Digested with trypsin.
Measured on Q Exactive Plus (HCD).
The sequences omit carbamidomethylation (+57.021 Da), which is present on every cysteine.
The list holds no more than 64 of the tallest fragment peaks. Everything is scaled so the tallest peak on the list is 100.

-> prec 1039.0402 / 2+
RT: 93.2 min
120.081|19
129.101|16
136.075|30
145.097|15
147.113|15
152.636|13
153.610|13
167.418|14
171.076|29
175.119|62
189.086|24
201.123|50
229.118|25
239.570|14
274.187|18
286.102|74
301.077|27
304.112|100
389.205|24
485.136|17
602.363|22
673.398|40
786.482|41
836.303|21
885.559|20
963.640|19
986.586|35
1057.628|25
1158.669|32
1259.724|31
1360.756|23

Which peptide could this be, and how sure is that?
TSDIAGDGTTTATVLAQSIVR
How sure: 99%
Other possibilities: none found

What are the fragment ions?
171.076 [b2-H2O] | 175.119 [y1] | 189.086 [b2] | 201.123 [internal TV] | 229.118 [internal DI] | 274.187 [y2] | 286.102 [b3-H2O] | 304.112 [b3] | 602.363 [y5] | 673.398 [y6] | 786.482 [y7] | 885.559 [y8] | 986.586 [y9] | 1057.628 [y10] | 1158.669 [y11] | 1259.724 [y12] | 1360.756 [y13]

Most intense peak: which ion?
The ion b3 gives the peak at m/z 304.112; it corresponds to the first 3 residues (TSD), charge 1+.

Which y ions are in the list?
y1, y2, y5, y6, y7, y8, y9, y10, y11, y12 and y13.